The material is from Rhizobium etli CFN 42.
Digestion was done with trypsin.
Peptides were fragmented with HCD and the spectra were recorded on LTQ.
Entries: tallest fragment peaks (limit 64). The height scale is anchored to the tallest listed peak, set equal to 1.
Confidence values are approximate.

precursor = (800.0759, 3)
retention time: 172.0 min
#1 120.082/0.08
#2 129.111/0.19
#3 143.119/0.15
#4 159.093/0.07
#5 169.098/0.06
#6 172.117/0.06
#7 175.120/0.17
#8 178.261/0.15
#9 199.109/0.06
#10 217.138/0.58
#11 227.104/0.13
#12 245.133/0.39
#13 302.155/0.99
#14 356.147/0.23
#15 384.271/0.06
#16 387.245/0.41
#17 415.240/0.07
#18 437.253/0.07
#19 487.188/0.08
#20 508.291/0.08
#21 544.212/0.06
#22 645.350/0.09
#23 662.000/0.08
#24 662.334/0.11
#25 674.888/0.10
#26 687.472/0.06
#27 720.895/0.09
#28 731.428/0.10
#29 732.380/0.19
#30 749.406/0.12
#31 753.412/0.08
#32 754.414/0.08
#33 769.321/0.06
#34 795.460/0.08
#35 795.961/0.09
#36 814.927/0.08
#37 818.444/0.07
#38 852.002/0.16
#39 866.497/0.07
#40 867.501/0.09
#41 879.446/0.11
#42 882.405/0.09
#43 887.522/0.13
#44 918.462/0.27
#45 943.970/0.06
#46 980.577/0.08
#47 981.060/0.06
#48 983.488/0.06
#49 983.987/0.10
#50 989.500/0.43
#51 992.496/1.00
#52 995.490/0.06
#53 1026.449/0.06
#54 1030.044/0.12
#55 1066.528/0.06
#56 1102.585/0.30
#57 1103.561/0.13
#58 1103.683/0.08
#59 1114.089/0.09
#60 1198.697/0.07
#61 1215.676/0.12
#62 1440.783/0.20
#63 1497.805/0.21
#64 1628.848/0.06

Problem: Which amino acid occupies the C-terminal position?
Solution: Arginine [R].

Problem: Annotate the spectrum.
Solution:
159.09 Imm-W
175.12 y1
199.11 int. PE-CO
217.14 a2
227.10 int. PE
245.13 b2
302.16 b3
356.15 int. PEE
387.25 a4
415.24 b4
437.25 y3
487.19 int. PEEM
508.29 y4
544.21 int. PEEMG
645.35 y5
720.90 y12++
732.38 y6
749.41 y13++
814.93 y14++
879.45 y15++
918.46 y7
943.97 y16++
983.49 y17-H2O++
983.99 y17-NH3++
989.50 y8
992.50 y17++
1102.59 y9
1103.56 b20-H2O++
1215.68 y10
1440.78 y12
1497.81 y13
1628.85 y14

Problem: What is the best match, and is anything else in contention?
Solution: MIGIPEEMGPQLLAWSHAYVR
Confidence in the match: secure, 99%
Lower-ranked matches: none in contention

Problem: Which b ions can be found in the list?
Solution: b2, b3 and b4.

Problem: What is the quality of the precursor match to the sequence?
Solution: theoretical_mz=800.0731; error=+3.6 ppm.

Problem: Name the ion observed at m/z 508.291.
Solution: The ion y4 accounts for m/z 508.291: the last 4 residues (AYVR), charge 1+.

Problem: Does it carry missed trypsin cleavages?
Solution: No missed sites.